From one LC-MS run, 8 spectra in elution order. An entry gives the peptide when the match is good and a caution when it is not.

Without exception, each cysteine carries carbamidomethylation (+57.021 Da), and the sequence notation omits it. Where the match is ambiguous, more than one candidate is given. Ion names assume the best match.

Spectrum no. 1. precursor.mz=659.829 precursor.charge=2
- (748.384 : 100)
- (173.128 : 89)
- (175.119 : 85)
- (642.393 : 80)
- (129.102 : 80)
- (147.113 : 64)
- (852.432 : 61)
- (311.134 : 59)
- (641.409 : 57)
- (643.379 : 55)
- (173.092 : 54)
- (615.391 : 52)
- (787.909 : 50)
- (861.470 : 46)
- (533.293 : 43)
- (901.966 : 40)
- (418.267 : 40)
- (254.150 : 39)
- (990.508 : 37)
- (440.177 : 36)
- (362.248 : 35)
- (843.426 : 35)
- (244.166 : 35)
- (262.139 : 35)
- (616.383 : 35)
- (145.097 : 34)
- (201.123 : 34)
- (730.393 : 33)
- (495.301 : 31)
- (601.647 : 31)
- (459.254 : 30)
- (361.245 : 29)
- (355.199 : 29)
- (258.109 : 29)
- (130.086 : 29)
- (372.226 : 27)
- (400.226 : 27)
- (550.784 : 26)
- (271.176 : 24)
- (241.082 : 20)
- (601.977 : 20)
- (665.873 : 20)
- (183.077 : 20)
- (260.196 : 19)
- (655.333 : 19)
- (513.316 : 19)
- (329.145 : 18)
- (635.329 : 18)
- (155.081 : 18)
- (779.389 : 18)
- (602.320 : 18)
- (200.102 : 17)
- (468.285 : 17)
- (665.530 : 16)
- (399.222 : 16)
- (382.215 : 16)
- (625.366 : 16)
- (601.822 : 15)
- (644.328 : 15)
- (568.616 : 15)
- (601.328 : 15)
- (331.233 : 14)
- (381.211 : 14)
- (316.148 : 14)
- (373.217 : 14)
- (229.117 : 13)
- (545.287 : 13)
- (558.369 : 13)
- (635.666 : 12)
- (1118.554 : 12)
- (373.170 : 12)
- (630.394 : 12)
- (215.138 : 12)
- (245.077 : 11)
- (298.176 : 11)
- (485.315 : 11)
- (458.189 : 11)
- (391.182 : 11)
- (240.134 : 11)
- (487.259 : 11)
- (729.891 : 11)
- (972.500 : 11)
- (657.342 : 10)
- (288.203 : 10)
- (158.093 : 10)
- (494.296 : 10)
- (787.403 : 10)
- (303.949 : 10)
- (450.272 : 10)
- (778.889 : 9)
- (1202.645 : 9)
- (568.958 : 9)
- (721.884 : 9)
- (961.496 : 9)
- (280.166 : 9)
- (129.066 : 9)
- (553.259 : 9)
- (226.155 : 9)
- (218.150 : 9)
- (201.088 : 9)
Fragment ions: 129.102 (y1-H2O) | 130.086 (y1-NH3) | 147.113 (y1) | 173.092 (a2) | 183.077 (b2-H2O) | 201.088 (b2) | 260.196 (y2) | 311.134 (b3-H2O) | 329.145 (b3) | 331.233 (y3) | 418.267 (y4) | 440.177 (b4-H2O) | 458.189 (b4) | 533.293 (y5) | 550.784 (y10-H2O^2+) | 553.259 (b5-H2O) | 644.328 (y6-NH3) | 748.384 (y7) | 861.470 (y8) | 972.500 (y9-H2O) | 990.508 (y9) | 1118.554 (y10)
Likeliest peptide: EAQELSQN(+0.98)SAIK [99%]

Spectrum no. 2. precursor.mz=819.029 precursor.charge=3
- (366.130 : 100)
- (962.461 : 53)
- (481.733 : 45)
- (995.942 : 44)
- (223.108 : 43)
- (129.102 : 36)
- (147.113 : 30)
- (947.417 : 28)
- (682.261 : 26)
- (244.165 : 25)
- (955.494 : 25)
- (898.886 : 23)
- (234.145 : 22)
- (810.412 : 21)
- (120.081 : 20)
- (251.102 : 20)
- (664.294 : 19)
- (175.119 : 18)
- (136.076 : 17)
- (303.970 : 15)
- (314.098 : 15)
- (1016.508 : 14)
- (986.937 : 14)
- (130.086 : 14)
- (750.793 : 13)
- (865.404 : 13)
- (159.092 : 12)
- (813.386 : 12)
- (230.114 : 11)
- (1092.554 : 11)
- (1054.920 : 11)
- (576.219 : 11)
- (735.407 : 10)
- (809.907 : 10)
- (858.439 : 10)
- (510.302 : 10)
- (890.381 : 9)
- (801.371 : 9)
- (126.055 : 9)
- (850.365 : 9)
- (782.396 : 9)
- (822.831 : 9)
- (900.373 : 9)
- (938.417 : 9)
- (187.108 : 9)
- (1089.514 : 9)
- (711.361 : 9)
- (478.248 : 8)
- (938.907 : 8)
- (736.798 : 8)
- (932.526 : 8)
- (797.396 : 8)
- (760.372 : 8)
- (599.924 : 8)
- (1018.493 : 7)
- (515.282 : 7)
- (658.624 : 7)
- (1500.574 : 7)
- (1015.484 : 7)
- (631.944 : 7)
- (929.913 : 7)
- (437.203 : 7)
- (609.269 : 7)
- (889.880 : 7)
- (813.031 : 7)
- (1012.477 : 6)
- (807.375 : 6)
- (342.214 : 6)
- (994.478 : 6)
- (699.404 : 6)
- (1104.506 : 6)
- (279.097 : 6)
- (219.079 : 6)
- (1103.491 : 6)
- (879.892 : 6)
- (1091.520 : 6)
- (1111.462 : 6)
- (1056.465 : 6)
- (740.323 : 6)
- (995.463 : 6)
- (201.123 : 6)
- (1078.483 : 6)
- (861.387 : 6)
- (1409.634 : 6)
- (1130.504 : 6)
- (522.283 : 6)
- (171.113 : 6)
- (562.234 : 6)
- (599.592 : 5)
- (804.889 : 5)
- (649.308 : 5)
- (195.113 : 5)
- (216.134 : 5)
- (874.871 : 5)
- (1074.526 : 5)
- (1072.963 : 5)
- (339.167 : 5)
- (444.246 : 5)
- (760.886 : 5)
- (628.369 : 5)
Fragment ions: 120.081 (imm(F)) | 129.102 (y1-H2O) | 130.086 (y1-NH3) | 136.076 (imm(Y)) | 147.113 (y1) | 195.113 (internal PP) | 201.123 (internal IS) | 216.134 (y2-H2O) | 223.108 (a2) | 234.145 (y2) | 251.102 (b2) | 279.097 (internal YD) | 366.130 (b3) | 444.246 (y4-NH3) | 478.248 (y8^2+) | 609.269 (internal PFYSN) | 711.361 (y6) | 750.793 (b13^2+) | 813.031 (precursor-H2O^3+) | 850.365 (y14^2+) | 858.439 (y7) | 889.880 (y15-H2O^2+) | 890.381 (y15-NH3^2+) | 898.886 (y15^2+) | 938.417 (y16-H2O^2+) | 938.907 (y16-NH3^2+) | 947.417 (y16^2+) | 955.494 (y8) | 986.937 (y17-H2O^2+) | 995.942 (y17^2+) | 1054.920 (b18^2+) | 1074.526 (y9-H2O) | 1092.554 (y9) | 1111.462 (b19^2+) | 1500.574 (b13)
Likeliest peptide: SYDVPPPPMEPDHPFYSNISK plus a potassium ion in place of a proton (+37.956 Da), site not determined [90%]

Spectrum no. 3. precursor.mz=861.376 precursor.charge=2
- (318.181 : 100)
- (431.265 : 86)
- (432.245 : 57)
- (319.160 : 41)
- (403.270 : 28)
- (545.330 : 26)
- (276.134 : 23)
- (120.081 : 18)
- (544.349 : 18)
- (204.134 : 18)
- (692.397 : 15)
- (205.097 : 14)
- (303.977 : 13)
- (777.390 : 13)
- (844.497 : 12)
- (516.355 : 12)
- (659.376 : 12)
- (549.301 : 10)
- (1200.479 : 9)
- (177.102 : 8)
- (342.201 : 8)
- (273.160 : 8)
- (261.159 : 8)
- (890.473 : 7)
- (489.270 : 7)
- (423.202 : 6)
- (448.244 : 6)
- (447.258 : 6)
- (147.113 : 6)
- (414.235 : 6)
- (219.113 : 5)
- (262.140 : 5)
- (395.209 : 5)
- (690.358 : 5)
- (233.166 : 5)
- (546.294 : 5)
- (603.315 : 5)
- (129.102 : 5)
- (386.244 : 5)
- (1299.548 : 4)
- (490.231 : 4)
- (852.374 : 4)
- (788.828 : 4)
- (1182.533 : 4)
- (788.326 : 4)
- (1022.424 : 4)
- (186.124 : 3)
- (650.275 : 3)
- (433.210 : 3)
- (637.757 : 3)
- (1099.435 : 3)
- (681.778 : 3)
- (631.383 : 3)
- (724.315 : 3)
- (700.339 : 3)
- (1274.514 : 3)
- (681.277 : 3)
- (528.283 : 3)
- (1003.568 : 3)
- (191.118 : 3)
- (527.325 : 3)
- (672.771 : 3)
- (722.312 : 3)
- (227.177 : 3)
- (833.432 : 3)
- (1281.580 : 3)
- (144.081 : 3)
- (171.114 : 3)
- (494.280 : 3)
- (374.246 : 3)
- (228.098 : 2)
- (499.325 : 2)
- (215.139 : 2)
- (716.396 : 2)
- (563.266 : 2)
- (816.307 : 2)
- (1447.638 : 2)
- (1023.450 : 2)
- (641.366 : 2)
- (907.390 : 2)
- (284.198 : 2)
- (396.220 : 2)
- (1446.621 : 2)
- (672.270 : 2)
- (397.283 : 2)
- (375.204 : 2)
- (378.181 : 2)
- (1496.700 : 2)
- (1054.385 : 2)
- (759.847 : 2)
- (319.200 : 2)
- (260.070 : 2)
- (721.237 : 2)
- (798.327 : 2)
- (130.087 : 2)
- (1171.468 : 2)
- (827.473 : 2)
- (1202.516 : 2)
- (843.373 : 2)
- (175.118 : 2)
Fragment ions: 120.081 (imm(F)) | 129.102 (y1-H2O) | 130.087 (y1-NH3) | 147.113 (y1) | 177.102 (a2) | 205.097 (b2) | 262.140 (y2) | 276.134 (b3) | 395.209 (a4) | 423.202 (b4) | 448.244 (y4) | 563.266 (y5) | 637.757 (b11^2+) | 650.275 (y11^2+) | 672.270 (b12-H2O^2+) | 672.771 (b12-H2O^2+ isotope) | 681.277 (b12^2+) | 681.778 (b12^2+ isotope) | 700.339 (y6) | 788.326 (b14^2+) | 788.828 (b14^2+ isotope) | 798.327 (y7-NH3) | 852.374 (precursor-H2O^2+) | 907.390 (b8) | 1022.424 (b9) | 1099.435 (y9) | 1200.479 (y10) | 1274.514 (b11) | 1299.548 (y11) | 1446.621 (y12)
Likeliest peptide: GFAFVTFDDHDSVDK + a sodium ion in place of a proton (+21.982 Da) (site open) [90%]

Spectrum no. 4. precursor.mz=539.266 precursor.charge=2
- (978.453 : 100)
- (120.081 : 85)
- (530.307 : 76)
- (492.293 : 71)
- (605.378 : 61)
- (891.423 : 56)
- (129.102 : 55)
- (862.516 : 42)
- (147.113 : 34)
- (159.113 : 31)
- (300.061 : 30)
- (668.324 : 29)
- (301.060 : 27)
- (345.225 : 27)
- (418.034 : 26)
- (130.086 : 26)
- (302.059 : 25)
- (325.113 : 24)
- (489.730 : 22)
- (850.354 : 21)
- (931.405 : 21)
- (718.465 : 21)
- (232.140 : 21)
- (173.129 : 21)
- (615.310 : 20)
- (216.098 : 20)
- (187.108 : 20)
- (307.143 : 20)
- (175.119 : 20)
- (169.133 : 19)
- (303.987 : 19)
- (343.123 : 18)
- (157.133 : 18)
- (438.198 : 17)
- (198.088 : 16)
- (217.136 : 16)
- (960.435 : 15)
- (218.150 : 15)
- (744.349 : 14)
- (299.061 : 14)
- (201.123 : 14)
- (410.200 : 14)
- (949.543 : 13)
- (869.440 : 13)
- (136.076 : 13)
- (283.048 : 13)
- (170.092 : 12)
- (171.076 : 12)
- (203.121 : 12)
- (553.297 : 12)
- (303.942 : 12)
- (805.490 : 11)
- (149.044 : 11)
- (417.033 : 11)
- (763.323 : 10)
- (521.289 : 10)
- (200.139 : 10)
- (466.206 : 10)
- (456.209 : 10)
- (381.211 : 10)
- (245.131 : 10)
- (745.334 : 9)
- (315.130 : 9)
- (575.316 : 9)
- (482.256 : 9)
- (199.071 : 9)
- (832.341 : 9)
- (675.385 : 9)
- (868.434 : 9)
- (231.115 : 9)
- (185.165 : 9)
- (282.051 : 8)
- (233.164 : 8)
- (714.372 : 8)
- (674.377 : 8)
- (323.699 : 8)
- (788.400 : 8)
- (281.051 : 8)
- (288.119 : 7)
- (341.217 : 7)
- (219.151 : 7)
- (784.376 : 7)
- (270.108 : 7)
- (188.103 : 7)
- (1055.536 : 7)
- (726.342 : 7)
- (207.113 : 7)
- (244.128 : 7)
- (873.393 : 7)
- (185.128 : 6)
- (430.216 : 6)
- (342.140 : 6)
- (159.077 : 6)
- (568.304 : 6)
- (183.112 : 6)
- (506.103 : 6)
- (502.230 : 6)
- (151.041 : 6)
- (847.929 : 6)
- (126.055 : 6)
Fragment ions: no ion series assigned
Likeliest peptide: unassigned

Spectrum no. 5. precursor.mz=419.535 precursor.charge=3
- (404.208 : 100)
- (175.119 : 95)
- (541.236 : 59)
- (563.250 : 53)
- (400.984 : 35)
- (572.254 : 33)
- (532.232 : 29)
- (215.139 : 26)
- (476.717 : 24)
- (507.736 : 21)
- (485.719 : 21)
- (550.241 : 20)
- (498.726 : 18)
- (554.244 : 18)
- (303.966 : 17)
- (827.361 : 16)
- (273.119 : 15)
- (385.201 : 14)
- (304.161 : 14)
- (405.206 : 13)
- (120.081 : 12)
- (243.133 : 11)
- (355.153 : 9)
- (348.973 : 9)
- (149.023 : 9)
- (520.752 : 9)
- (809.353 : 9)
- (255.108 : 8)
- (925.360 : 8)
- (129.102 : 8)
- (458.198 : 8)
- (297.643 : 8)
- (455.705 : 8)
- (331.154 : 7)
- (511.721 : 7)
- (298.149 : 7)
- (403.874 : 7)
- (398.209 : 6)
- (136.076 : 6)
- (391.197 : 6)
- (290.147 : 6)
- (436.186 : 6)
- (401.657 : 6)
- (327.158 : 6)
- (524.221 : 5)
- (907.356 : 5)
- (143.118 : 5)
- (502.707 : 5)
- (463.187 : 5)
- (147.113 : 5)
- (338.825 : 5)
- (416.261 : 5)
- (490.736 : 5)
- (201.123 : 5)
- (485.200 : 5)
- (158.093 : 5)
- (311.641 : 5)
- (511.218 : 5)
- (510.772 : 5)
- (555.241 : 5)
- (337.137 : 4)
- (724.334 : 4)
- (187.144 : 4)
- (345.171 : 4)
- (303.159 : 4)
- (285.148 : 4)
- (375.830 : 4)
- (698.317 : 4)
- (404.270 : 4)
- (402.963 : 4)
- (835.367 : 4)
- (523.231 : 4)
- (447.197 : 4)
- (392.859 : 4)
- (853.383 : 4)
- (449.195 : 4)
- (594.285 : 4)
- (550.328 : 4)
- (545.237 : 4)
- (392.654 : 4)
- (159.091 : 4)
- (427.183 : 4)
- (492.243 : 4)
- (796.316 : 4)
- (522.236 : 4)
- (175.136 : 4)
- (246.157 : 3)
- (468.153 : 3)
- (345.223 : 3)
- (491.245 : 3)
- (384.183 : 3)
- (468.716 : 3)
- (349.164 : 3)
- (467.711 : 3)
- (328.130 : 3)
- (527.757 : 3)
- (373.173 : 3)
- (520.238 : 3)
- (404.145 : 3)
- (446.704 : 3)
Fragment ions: 158.093 (y1-NH3) | 175.119 (y1) | 215.139 (a2) | 243.133 (b2) | 273.119 (y2-NH3) | 290.147 (y2) | 338.825 (y8^3+) | 391.197 (y3) | 392.654 (y6-H2O^2+) | 401.657 (y6^2+) | 449.195 (y7-H2O^2+) | 458.198 (y7^2+) | 498.726 (y8-H2O^2+) | 507.736 (y8^2+) | 522.236 (y4) | 563.250 (y9-H2O^2+) | 572.254 (y9^2+)
Likeliest peptide: IEVIEIMTDR + a calcium ion in place of two protons (+37.947 Da) (site open) [90%]

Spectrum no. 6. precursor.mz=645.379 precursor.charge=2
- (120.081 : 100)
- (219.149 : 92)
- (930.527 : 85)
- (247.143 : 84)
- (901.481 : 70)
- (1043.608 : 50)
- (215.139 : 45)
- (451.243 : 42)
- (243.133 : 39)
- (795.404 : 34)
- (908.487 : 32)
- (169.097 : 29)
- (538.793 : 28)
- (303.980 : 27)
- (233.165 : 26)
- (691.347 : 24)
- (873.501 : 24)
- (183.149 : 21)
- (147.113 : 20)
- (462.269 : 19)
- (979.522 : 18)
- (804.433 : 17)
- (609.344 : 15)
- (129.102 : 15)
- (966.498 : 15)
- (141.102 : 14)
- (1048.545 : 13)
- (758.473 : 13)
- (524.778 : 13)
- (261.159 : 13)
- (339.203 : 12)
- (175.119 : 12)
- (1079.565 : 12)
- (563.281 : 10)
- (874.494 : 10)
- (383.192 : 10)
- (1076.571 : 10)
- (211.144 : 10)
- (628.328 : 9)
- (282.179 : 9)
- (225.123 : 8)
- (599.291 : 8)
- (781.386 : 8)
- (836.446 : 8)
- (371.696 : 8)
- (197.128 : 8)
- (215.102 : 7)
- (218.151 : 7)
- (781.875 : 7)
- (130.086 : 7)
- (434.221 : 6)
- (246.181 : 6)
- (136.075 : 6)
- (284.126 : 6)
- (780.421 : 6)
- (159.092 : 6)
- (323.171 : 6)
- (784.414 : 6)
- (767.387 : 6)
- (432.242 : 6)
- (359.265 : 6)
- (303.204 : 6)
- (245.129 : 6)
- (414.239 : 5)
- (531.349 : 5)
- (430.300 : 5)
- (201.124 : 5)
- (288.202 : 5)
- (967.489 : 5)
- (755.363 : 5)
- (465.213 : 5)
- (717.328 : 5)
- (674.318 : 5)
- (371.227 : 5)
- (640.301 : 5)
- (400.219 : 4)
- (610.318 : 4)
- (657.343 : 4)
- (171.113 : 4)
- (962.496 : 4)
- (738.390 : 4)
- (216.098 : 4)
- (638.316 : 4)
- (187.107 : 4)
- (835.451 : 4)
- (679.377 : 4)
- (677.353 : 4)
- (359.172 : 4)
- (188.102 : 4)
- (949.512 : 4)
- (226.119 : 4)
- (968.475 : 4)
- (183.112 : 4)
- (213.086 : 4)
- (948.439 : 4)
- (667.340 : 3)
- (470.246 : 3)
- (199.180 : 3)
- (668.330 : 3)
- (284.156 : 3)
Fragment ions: 120.081 (imm(F)) | 129.102 (y1-H2O) | 130.086 (y1-NH3) | 147.113 (y1) | 219.149 (a2) | 246.181 (y2) | 247.143 (b2) | 359.265 (y3) | 371.227 (y7-NH3^2+) | 400.219 (internal LNTA) | 430.300 (y4) | 531.349 (y5) | 628.328 (b6-NH3) | 758.473 (y7) | 873.501 (y8) | 930.527 (y9) | 1043.608 (y10)
Likeliest peptide: VFIGN(+0.98)LNTALVK [70%]; alternatively VFIGN(+0.98)LNTAIVK [25%]
Leucine and isoleucine cannot be told apart here.

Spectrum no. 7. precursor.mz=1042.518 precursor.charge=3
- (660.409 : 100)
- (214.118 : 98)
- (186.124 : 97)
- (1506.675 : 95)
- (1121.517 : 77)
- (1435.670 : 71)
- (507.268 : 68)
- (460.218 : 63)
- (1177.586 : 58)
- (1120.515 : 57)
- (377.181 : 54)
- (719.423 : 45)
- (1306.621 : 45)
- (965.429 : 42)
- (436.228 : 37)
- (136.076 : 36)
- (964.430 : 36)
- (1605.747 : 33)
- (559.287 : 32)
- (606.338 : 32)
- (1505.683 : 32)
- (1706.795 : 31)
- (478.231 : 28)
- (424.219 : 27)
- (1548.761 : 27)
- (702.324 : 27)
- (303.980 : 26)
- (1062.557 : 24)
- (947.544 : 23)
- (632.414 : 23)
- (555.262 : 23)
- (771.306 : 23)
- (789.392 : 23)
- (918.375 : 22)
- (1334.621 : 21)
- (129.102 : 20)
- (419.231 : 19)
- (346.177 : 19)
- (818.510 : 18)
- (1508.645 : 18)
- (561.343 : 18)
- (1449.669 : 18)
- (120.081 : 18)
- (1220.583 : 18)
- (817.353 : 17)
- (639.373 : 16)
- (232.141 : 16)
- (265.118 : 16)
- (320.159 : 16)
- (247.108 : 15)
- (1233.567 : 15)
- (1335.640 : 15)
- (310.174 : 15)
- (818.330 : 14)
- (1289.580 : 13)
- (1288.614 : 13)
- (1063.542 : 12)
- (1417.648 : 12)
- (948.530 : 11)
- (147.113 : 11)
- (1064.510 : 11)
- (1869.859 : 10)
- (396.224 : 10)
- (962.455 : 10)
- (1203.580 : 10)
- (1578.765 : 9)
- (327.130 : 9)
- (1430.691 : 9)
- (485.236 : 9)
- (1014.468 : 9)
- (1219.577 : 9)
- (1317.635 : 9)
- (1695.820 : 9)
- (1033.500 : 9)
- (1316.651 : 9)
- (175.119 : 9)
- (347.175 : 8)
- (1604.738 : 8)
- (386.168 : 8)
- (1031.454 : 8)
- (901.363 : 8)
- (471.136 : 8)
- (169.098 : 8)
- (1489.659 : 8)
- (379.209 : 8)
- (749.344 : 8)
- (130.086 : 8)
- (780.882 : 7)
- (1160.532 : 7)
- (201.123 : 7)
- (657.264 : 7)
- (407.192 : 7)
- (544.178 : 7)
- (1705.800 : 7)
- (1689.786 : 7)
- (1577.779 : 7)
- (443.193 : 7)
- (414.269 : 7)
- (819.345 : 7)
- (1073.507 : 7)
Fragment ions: 120.081 (imm(F)) | 175.119 (y1) | 232.141 (y2) | 320.159 (internal TAF) | 327.130 (internal PND) | 379.209 (y3) | 414.269 (b4) | 419.231 (internal TAFV) | 436.228 (y4) | 507.268 (y5) | 544.178 (internal PNDGC) | 561.343 (b5) | 606.338 (y6) | 632.414 (a6) | 657.264 (internal PNDGCL) | 660.409 (b6) | 719.423 (y7) | 780.882 (b14-NH3^2+) | 789.392 (b14^2+) | 1062.557 (y10) | 1177.586 (y11) | 1203.580 (b11) | 1233.567 (y22^2+) | 1288.614 (y12-H2O) | 1306.621 (y12) | 1316.651 (b12) | 1417.648 (y13-H2O) | 1435.670 (y13) | 1548.761 (y14) | 1577.779 (b14) | 1695.820 (y15)
Likeliest peptide: KITAFVPNDGCLNFIEEN(+0.98)DEVLVAGFGR [95%]

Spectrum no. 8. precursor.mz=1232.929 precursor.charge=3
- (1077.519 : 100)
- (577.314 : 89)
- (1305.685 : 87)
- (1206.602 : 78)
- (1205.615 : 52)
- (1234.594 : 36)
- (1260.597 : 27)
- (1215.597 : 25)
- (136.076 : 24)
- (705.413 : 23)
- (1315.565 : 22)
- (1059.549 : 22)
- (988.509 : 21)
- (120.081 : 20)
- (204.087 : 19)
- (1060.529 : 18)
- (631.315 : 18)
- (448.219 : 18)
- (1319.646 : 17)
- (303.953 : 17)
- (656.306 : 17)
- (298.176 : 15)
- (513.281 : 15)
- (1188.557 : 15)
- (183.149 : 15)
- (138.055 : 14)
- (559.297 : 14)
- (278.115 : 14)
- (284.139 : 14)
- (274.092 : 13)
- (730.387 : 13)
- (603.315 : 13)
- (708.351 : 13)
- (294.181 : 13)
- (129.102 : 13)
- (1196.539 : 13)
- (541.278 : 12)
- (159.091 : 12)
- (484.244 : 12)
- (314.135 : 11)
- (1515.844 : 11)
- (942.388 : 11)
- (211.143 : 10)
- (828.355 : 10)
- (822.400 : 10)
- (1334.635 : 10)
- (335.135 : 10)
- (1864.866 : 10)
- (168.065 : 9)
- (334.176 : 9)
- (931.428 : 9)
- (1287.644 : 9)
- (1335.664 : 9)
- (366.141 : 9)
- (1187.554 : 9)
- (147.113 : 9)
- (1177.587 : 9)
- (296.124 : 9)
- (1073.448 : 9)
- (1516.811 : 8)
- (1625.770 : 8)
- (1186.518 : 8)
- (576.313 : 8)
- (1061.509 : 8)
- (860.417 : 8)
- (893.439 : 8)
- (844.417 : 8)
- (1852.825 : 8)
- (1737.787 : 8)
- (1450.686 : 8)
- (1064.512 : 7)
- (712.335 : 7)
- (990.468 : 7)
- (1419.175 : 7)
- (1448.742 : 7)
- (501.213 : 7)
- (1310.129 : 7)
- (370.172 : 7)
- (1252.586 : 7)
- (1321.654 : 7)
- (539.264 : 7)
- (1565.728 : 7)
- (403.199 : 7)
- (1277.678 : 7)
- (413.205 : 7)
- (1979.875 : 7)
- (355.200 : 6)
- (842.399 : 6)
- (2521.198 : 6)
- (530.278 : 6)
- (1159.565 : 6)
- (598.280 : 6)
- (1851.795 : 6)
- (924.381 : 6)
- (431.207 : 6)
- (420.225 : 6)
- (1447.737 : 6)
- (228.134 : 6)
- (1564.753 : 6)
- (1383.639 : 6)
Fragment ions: 120.081 (imm(F)) | 129.102 (y1-H2O) | 136.076 (imm(Y)) | 147.113 (y1) | 159.091 (imm(W)) | 183.149 (internal PI-CO) | 211.143 (internal PI) | 278.115 (internal YN) | 284.139 (internal PW) | 294.181 (y2) | 296.124 (internal PDT-H2O) | 298.176 (internal PIS) | 314.135 (internal PDT) | 334.176 (internal IGY) | 335.135 (internal GYN) | 355.200 (internal PISG) | 370.172 (internal PSAN) | 413.205 (internal PDTV) | 431.207 (internal PWF) | 448.219 (internal IGYN) | 484.244 (internal PDTVA) | 501.213 (internal PSANM) | 530.278 (b10^2+) | 539.264 (y9^2+) | 541.278 (internal PISGW) | 576.313 (b5) | 577.314 (y4) | 656.306 (internal PISGWN(+0.98)) | 708.351 (y5) | 822.400 (y6) | 893.439 (y7) | 988.509 (b9) | 1059.549 (b10) | 1077.519 (y9) | 1188.557 (y10-H2O) | 1196.539 (y21^2+) | 1305.685 (b12) | 1319.646 (y11) | 1450.686 (y12) | 1851.795 (y16)
Likeliest peptide: KIGYNPDTVAFVPISGWN(+0.98)GDNMLEPSANMPWFK [60%]; alternatively KIGYNPDTVAFVPISGWNGDN(+0.98)MLEPSANMPWFK [35%]
Same sequence; the site is what is uncertain.

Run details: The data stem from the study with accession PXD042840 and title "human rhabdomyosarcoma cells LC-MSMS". This one is from Homo sapiens. Sample conditions: run type: blank. The digest was prepared with trypsin. The measurements used Q Exactive HF as the mass spectrometer and HCD for fragmentation.